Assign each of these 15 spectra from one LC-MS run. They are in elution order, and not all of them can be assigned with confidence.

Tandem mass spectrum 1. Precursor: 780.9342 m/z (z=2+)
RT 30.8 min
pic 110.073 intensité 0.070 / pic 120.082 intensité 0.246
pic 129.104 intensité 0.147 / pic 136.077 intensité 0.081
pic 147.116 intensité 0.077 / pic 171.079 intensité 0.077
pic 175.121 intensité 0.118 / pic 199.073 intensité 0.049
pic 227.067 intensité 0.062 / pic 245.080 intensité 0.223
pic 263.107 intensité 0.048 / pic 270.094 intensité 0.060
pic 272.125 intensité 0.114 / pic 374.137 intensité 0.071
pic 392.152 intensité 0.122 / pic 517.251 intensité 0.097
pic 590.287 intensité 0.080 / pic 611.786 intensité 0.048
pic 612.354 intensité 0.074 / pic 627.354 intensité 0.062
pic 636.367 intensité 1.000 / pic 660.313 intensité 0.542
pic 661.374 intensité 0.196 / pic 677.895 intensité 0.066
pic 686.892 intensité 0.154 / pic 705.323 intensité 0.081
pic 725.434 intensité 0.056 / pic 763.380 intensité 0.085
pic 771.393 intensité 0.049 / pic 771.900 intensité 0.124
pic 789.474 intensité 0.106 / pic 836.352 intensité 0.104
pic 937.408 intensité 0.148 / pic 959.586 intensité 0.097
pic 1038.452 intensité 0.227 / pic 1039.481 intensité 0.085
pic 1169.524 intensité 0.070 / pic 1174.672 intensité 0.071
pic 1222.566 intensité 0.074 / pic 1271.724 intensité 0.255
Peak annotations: 175.121 (y1+ +R) | 661.374 (y5+) | 789.474 (y6+ +K) | 959.586 (y8+ +GI) | 1174.672 (y11+ +GGT) | 1271.724 (y12+ +P) | 636.367 (y12++) | 686.892 (y13++ +T) | 171.079 (b2-H2O+) | 272.125 (b3-H2O+) | 120.082 (imm(F))
Peptide candidates: {"STTPGGTGIKPFLER": "firm, 99%"}
Theoretical neutral mass: 1559.8308 Da; Error: +14.8 ppm; Matched intensity: 44%; From protein: Anillin (ANLN, Q9NQW6)

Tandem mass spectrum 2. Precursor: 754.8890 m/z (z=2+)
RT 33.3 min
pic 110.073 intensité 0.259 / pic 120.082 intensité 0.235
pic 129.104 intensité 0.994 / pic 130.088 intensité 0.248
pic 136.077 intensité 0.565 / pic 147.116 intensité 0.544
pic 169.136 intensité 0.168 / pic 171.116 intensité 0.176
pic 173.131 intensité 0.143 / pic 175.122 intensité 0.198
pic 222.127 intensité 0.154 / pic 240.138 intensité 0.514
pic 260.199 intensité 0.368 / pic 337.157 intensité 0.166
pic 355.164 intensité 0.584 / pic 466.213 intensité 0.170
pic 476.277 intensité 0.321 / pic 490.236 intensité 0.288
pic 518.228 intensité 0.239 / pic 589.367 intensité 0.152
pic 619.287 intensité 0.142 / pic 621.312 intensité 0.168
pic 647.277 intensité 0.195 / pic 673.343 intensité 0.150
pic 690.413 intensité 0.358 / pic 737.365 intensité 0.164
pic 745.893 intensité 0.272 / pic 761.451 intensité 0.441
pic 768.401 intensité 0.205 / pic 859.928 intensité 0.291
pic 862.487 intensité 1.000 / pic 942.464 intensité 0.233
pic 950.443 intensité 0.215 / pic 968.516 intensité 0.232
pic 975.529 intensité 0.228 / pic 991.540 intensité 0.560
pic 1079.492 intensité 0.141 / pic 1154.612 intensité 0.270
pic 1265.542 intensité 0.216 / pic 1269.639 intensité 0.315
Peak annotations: 147.116 (y1+ +K) | 260.199 (y2+ +I) | 476.277 (y4+ +SE) | 589.367 (y5+ +L) | 690.413 (y6+ +T) | 761.451 (y7+ +A) | 862.487 (y8+ +T) | 991.540 (y9+ +E) | 1154.612 (y10+ +Y) | 1269.639 (y11+ +D) | 240.138 (b2+ +(pyro)-QK) | 355.164 (b3+ +D) | 518.228 (b4+ +Y) | 647.277 (b5+ +E) | 129.104 (y1-H2O+) | 130.088 (y1-NH3+) | 222.127 (b2-H2O+) | 337.157 (b3-H2O+) | 490.236 (a4+) | 745.893 (precursor-H2O++) | 136.077 (imm(Y))
Peptide candidates: {"(pyro)-QKDYETATLSEIK": "firm, 99%"}
Theoretical neutral mass: 1507.7406 Da; Error: +15.1 ppm; Matched intensity: 70%; From protein: Alpha-actinin-1 (ACTN1, P12814)

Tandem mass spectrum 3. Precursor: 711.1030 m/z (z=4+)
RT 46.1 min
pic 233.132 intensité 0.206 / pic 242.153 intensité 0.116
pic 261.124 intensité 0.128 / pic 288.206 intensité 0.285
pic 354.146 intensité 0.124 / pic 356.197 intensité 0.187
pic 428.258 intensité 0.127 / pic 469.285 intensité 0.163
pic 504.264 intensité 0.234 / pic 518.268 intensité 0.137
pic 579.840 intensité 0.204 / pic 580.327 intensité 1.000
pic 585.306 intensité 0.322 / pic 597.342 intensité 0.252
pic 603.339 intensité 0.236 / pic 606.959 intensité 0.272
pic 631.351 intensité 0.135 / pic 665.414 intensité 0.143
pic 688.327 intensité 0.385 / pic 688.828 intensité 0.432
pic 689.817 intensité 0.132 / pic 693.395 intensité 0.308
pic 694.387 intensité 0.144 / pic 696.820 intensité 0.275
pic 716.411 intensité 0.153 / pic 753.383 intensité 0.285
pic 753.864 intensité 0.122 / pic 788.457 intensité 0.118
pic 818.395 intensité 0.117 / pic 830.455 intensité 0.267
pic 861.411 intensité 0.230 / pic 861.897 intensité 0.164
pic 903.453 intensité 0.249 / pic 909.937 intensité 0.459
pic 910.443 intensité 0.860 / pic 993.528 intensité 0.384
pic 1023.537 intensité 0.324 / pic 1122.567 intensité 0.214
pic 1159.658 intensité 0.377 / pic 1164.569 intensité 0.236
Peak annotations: 585.306 (y5+) | 696.820 (y12++) | 861.411 (y15++ +SEL) | 909.937 (y16++ +P) | 606.959 (y16+++) | 910.443 (b9+) | 1023.537 (b10+ +I) | 242.153 (LGA internal) | 518.268 (PPPPE internal) | 631.351 (PPPPEI internal)
Peptide candidates: {"TPGHPPPPEIPSELGAC(cam)DFEKPESPR": "tentative, 60%"}

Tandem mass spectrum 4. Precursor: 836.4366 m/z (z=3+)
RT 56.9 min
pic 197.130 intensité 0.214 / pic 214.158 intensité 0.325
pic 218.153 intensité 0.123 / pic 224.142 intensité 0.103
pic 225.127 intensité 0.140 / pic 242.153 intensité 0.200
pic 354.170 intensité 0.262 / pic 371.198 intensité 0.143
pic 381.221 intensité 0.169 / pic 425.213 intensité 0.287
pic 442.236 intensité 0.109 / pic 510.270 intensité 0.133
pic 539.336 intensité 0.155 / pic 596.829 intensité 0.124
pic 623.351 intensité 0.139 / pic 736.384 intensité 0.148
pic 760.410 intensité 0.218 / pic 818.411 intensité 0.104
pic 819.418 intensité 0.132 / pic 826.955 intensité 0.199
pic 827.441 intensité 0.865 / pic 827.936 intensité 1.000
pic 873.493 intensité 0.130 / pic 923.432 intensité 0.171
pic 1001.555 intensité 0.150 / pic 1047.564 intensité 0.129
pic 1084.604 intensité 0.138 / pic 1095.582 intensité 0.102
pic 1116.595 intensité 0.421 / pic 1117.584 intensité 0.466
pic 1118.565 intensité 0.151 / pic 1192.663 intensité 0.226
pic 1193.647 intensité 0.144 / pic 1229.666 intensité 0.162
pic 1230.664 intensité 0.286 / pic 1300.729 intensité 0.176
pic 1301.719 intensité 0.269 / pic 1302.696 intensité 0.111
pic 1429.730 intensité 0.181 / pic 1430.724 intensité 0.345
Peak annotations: 539.336 (y5+) | 1095.582 (y11+) | 596.829 (y12++ +P) | 623.351 (y6-NH3+)
Peptide candidates: {"GSISSGLEFVSHNPPSEAATPPVAR": "tentative, 60%"}

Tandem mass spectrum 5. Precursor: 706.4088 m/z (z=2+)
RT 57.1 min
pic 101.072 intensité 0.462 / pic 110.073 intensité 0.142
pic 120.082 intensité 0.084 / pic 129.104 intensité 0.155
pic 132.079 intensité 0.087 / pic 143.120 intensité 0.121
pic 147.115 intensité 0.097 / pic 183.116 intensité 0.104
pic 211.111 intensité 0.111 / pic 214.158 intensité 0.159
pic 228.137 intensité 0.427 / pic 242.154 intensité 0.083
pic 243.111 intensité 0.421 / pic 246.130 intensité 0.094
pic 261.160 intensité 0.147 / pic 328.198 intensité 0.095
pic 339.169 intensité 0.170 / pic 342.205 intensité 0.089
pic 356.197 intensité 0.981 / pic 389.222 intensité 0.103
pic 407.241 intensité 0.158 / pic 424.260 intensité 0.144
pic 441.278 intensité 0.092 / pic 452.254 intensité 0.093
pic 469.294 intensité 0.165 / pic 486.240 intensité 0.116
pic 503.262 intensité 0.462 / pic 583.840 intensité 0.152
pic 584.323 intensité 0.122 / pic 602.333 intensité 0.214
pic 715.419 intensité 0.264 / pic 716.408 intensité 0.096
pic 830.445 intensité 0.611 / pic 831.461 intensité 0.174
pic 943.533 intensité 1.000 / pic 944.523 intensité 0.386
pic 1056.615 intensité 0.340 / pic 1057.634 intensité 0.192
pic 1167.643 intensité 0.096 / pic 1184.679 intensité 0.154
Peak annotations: 715.419 (y6+) | 1056.615 (y9+ +PLM) | 1184.679 (y10+ +Q) | 228.137 (b2+ +NL) | 356.197 (b3+ +Q) | 1167.643 (y10-NH3+) | 583.840 (y10-H2O++) | 584.323 (y10-NH3++) | 211.111 (b2-NH3+) | 339.169 (b3-NH3+) | 328.198 (a3+) | 101.072 (imm(Q))
Peptide candidates: {"NLQPLMRSPISR": "good, 90%"}
Theoretical neutral mass: 1410.7766 Da; Error: +18.8 ppm; Matched intensity: 37%; From protein: E3 ubiquitin-protein ligase RBBP6 (RBBP6, Q7Z6E9)

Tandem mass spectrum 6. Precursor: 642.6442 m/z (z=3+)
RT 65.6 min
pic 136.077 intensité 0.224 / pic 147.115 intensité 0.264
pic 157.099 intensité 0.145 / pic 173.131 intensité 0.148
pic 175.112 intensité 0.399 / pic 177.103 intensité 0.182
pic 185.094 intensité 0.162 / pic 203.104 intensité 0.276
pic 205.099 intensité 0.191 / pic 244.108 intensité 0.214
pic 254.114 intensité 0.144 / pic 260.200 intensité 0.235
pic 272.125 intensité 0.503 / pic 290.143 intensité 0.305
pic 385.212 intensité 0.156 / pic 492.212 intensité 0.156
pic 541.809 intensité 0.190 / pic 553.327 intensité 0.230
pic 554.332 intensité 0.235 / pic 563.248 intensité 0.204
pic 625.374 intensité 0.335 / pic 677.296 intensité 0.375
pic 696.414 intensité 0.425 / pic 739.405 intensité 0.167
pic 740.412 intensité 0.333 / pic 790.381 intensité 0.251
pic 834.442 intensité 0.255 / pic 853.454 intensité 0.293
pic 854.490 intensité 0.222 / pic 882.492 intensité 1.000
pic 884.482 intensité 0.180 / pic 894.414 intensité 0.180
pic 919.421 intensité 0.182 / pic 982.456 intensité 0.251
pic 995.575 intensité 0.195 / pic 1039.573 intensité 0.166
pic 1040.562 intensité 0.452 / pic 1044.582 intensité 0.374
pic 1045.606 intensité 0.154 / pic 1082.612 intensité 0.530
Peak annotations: 492.212 (y4+) | 563.248 (y5+ +A) | 677.296 (y6+ +N) | 790.381 (y7+ +L) | 919.421 (y8+ +E) | 894.414 (b8+)
Peptide candidates: {"DKEFGSMVLELNASDDR": "good, 90%"}
Theoretical neutral mass: 1924.8837 Da; Error: +14.1 ppm; Matched intensity: 12%; From protein: Replication factor C subunit 5 (RFC5, P40937)

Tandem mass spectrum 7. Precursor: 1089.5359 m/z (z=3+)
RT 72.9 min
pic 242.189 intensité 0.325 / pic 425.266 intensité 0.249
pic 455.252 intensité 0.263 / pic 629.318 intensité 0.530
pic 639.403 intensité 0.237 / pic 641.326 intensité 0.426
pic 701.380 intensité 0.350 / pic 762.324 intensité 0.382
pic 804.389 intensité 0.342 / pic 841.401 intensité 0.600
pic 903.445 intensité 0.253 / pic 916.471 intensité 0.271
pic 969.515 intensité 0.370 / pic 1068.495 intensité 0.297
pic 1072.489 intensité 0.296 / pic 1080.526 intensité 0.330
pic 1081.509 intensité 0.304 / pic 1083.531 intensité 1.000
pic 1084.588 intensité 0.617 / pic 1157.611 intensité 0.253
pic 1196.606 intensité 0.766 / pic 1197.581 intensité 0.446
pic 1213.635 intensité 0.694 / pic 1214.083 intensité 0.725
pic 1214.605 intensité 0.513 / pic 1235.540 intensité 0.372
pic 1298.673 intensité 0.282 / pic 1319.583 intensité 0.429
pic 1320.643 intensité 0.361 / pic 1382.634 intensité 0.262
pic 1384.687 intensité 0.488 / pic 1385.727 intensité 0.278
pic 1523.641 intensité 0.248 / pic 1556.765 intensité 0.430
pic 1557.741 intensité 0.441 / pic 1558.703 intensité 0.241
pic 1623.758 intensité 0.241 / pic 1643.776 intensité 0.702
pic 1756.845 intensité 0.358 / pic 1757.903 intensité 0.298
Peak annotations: 425.266 (y3+ +HLR) | 639.403 (y5+ +LT) | 969.515 (y8+ +TND) | 1556.765 (y14+) | 1643.776 (y15+ +S) | 242.189 (b2+ +IK) | 629.318 (b5+ +EEE) | 841.401 (b7+ +PD) | 1382.634 (b11+) | 1623.758 (b13+ +QL) | 1083.531 (precursor-H2O+++)
Peptide candidates: {"IKEEEPDPEEWQLSGDSTLNTNDLTHLR": "good, 90%"}
Theoretical neutral mass: 3265.5375 Da; Error: +14.8 ppm; Matched intensity: 30%; From protein: Transcription factor Sp3 (SP3, Q02447)

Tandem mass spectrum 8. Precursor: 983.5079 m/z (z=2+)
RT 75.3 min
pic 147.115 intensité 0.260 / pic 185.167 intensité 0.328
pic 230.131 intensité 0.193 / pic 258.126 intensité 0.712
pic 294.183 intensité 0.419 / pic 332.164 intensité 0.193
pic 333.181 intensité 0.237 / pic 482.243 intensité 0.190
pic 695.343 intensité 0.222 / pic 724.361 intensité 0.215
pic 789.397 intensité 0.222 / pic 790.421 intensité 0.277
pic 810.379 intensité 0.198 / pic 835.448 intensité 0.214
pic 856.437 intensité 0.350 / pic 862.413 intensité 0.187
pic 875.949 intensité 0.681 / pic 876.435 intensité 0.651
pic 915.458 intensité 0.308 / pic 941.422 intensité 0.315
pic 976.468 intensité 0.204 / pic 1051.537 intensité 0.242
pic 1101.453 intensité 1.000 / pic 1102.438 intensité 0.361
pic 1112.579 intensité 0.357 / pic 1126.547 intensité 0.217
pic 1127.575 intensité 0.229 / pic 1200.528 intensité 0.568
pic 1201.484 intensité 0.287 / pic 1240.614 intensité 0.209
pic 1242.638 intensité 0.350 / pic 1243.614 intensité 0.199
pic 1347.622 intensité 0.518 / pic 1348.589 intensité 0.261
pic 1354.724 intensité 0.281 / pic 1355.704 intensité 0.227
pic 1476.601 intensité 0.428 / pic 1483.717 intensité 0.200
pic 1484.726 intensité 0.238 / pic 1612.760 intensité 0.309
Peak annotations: 147.115 (y1+ +K) | 915.458 (y7+) | 1242.638 (y10+ +DLV) | 1355.704 (y11+ +I) | 1484.726 (y12+ +E) | 482.243 (b4+) | 724.361 (b6+ +EI) | 1051.537 (b9+ +DLV)
Peptide candidates: {"SKHEEIDLVSLEEFYK": "good, 90%"}
Theoretical neutral mass: 1964.9731 Da; Error: +14.3 ppm; Matched intensity: 16%; From protein: THO complex subunit 5 (THOC5, Q13769)

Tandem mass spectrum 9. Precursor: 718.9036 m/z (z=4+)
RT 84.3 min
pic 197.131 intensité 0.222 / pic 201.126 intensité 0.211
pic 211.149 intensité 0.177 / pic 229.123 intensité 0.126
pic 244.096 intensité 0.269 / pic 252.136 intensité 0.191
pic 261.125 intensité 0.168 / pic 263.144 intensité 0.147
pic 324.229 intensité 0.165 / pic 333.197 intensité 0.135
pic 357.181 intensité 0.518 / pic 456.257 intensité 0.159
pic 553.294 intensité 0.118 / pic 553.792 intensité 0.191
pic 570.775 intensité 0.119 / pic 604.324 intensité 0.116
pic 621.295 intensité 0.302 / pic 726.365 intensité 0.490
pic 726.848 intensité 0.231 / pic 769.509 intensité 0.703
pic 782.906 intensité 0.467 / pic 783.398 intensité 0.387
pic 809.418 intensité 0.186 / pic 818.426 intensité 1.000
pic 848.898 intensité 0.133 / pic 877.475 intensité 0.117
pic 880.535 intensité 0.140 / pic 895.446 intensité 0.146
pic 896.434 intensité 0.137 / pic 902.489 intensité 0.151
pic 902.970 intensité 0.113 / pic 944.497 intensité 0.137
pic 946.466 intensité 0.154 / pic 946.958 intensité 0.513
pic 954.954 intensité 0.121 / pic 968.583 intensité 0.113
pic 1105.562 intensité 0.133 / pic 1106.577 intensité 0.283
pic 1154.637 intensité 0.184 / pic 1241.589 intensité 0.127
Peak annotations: 333.197 (y2+ +WK) | 769.509 (y6+) | 570.775 (b10++) | 1241.589 (b11+ +T) | 621.295 (b11++) | 726.365 (b13++ +PL) | 782.906 (b14++ +L) | 818.426 (b15++ +A) | 880.535 (y7-NH3+) | 809.418 (b15-H2O++)
Peptide candidates: {"RPHAEEPGEHTPLLAPATAQPLLLWK": "good, 90%"}
Theoretical neutral mass: 2871.5395 Da; Error: +15.9 ppm; Matched intensity: 39%; From protein: Major facilitator superfamily domain-containing protein 12 (MFSD12, Q6NUT3)

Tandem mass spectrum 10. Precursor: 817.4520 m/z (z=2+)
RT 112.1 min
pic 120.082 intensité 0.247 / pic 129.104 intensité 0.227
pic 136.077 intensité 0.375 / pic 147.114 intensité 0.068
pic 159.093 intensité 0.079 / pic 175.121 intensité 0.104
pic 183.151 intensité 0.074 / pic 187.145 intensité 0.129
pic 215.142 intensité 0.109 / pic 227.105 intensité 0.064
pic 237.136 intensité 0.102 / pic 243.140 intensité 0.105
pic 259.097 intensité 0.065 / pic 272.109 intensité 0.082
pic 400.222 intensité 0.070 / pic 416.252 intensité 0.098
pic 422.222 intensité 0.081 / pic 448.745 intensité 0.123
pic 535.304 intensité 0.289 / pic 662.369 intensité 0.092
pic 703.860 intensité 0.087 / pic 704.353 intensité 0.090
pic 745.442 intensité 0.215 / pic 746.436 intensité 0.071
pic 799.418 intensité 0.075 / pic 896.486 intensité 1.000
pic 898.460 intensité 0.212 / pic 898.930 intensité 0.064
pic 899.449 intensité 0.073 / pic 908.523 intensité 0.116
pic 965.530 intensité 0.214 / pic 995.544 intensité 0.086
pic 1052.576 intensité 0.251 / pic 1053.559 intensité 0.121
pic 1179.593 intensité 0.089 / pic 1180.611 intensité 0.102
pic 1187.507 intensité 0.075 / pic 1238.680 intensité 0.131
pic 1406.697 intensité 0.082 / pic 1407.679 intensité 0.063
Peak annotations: 147.114 (y1+ +K) | 416.252 (y4+ +PAT) | 1180.611 (y10+) | 1406.697 (y12+ +PE) | 703.860 (y12++) | 129.104 (y1-H2O+) | 120.082 (imm(F))
Peptide candidates: {"KVPELMEMFLPATK": "good, 90%"}
Theoretical neutral mass: 1632.8619 Da; Error: +16.8 ppm; Matched intensity: 16%; From protein: AP-1 complex subunit gamma-1 (AP1G1, O43747)

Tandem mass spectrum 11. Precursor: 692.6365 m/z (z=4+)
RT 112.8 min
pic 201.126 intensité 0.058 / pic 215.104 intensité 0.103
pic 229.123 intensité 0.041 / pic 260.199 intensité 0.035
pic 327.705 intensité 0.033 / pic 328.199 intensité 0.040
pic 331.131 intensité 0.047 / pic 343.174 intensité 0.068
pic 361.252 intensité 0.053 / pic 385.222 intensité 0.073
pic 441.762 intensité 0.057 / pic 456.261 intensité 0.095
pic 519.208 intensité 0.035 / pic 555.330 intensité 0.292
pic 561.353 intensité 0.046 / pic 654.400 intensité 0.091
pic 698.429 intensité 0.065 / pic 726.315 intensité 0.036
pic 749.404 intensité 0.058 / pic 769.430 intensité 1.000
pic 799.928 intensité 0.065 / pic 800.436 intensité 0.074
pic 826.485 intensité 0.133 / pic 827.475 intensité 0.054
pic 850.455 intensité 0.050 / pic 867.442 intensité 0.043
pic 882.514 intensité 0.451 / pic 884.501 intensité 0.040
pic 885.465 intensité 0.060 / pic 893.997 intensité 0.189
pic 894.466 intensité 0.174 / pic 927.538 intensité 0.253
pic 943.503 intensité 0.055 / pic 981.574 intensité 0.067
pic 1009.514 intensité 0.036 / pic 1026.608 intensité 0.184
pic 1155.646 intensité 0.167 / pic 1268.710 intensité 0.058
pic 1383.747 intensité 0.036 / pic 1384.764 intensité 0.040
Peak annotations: 799.928 (y13++) | 850.455 (y14++ +T) | 943.503 (y16++ +SV) | 328.199 (b7++) | 882.514 (b10+ +AVG) | 441.762 (b10++) | 1268.710 (b14+) | 800.436 (y6-NH3+) | 1155.646 (y10-H2O+)
Peptide candidates: {"TGVAVARAVGSVTVYYEVAGHLRTYK": "tentative, 60%"}

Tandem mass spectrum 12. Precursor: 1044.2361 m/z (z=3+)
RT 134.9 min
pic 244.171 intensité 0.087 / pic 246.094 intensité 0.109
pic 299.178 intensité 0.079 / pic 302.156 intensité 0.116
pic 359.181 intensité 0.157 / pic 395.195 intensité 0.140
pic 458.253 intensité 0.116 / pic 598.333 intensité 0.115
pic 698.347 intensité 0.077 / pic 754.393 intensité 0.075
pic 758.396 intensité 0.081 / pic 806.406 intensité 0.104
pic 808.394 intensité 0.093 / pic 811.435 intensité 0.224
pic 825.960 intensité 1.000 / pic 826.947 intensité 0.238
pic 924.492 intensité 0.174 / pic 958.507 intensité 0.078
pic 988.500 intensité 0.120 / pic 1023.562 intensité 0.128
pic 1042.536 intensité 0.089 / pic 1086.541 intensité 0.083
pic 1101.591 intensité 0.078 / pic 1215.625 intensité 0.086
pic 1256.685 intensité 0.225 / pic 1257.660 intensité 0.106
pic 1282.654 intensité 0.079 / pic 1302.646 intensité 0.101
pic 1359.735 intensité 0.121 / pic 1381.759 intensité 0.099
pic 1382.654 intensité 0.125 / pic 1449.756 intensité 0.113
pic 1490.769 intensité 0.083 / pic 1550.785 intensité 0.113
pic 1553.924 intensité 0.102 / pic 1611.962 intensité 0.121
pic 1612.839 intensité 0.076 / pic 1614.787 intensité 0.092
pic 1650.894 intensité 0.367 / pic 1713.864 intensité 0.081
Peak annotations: 1256.685 (y12+) | 1650.894 (y16+) | 825.960 (y16++) | 246.094 (b2+ +MN) | 359.181 (b3+ +I) | 458.253 (b4+ +V) | 1282.654 (b12+) | 1381.759 (b13+ +V)
Peptide candidates: {"MNIVPIVNTNDAVVPPAEPNSDLQGVISVK": "tentative, 60%"}

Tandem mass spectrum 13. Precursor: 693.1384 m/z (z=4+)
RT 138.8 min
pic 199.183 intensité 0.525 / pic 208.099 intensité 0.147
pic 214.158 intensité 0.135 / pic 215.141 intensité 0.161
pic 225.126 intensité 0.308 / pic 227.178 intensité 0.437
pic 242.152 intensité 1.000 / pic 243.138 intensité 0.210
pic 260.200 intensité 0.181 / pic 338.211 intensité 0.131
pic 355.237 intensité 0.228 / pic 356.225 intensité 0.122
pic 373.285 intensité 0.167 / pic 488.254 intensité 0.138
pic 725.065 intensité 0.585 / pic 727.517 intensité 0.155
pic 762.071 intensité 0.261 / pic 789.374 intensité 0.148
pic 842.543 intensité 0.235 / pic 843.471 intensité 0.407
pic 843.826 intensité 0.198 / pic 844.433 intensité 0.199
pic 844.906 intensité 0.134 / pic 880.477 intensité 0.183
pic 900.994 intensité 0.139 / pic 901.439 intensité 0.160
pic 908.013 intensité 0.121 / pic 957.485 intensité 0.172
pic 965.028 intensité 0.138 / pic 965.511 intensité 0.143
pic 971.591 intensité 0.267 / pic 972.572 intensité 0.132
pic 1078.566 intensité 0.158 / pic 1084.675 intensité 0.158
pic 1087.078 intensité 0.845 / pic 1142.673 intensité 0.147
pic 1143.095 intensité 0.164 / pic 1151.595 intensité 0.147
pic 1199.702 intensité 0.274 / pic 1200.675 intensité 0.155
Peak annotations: 260.200 (y2+ +IK) | 373.285 (y3+ +L) | 727.517 (y6+ +LQI) | 842.543 (y7+ +D) | 971.591 (y8+ +E) | 1084.675 (y9+ +L) | 1199.702 (y10+ +D) | 843.471 (y14++) | 965.028 (y16++ +DK) | 725.065 (y18+++ +PF) | 242.152 (b2+ +LQ) | 355.237 (b3+ +L) | 1078.566 (b18++) | 762.071 (b19+++ +Q) | 1143.095 (y19-NH3++) | 225.126 (b2-NH3+) | 338.211 (b3-NH3+) | 214.158 (a2+) | 199.183 (LL-CO internal) | 215.141 (LE-CO internal) | 227.178 (LL internal) | 243.138 (LE internal) | 356.225 (LLE internal) | 488.254 (PFDK internal)
Peptide candidates: {"LQLLEPFDKWDGKDLEDLQILIK": "good, 90%"}
Theoretical neutral mass: 2768.5000 Da; Error: +8.8 ppm; Matched intensity: 67%; From protein: Aconitate hydratase, mitochondrial (ACO2, Q99798)

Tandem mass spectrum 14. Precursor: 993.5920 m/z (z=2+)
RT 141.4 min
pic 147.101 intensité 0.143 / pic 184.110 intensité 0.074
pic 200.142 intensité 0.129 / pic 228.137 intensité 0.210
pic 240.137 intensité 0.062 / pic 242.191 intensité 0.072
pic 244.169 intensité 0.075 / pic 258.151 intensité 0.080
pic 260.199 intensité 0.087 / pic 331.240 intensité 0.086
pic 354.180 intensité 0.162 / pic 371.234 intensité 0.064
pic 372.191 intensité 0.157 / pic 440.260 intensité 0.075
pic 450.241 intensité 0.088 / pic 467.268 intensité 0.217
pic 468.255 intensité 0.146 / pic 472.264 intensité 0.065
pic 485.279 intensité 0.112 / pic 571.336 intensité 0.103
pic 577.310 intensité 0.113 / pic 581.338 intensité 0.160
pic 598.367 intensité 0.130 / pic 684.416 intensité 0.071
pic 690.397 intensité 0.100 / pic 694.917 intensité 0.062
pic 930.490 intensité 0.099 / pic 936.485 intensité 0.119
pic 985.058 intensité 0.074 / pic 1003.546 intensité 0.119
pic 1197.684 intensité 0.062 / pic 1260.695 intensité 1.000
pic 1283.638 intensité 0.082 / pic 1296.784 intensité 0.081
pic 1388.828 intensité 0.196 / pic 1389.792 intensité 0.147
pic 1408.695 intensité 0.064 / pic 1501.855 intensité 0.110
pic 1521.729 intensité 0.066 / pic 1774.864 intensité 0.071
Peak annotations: 260.199 (y2+ +LK) | 331.240 (y3+ +A) | 577.310 (y5+ +MD) | 690.397 (y6+ +I) | 1260.695 (y12+) | 1388.828 (y13+ +K) | 694.917 (y13++) | 1501.855 (y14+ +L) | 228.137 (b2+ +NL) | 372.191 (b4+ +GS) | 485.279 (b5+ +L) | 598.367 (b6+ +L) | 1197.684 (b12+) | 1296.784 (b13+ +V) | 242.191 (y2-H2O+) | 354.180 (b4-H2O+) | 467.268 (b5-H2O+) | 468.255 (b5-NH3+) | 581.338 (b6-NH3+) | 200.142 (a2+) | 985.058 (precursor-NH3++) | 240.137 (LGS-H2O internal) | 258.151 (LGS internal) | 371.234 (LGSL internal) | 472.264 (PGGFL internal)
Peptide candidates: {"NLGSLLKPGGFLVIMDALK": "firm, 99%"}
Theoretical neutral mass: 1985.1384 Da; Error: +15.6 ppm; Matched intensity: 73%; From protein: Nicotinamide N-methyltransferase (NNMT, P40261)

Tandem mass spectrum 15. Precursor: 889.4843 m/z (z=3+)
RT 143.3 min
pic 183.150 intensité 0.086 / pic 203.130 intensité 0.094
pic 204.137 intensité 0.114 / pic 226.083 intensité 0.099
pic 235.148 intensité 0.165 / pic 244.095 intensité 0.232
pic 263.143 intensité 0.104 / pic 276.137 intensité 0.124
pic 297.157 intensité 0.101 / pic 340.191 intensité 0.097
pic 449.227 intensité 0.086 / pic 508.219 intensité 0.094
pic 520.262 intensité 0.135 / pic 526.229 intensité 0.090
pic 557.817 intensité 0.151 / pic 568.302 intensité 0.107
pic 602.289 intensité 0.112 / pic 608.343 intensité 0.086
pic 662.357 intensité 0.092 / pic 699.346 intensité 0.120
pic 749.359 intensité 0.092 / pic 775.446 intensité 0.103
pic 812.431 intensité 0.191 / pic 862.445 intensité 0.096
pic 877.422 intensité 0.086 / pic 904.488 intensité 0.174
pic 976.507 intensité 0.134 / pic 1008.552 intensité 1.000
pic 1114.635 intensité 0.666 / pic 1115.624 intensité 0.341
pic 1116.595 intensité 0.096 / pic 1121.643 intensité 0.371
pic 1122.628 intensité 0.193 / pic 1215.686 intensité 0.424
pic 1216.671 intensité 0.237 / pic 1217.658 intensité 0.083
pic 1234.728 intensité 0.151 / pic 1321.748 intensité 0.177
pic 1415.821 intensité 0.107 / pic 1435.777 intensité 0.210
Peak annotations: 204.137 (y2+ +GK) | 662.357 (y6+) | 775.446 (y7+ +I) | 904.488 (y8+ +E) | 1114.635 (y10+ +PI) | 557.817 (y10++) | 1215.686 (y11+ +T) | 608.343 (y11++) | 1415.821 (y13+ +SI) | 263.143 (b2+ +YV) | 449.227 (b3+ +W) | 520.262 (b4+ +A) | 877.422 (b9+) | 976.507 (b10+ +V) | 235.148 (a2+) | 340.191 (PIE internal) | 568.302 (PIEID internal) | 699.346 (PIEIDM internal)
Peptide candidates: {"YVWAATAGGVFQSITPIEIDMIVGK": "good, 90%"}
Theoretical neutral mass: 2665.3826 Da; Error: +18.2 ppm; Matched intensity: 41%; From protein: Profilin-2 (PFN2, P35080)
Looks chimeric with: ENVNSLLPVFEEFLK/2 at m/z 889.49, with 244.095 (b2+) | 812.431 (y6+) | 1008.552 (y8+) | 1121.643 (y9+) | 1234.728 (y10+) | 1321.748 (y11+)

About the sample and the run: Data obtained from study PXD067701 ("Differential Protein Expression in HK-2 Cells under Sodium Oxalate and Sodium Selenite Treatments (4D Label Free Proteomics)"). The analysed material came from Homo sapiens. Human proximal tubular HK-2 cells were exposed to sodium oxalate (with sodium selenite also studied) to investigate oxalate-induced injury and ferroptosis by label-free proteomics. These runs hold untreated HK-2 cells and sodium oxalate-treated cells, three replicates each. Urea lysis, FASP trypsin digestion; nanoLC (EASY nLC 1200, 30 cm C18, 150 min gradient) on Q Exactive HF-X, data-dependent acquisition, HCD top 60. The proteins underwent trypsin digestion. The experiment used HCD for fragmentation.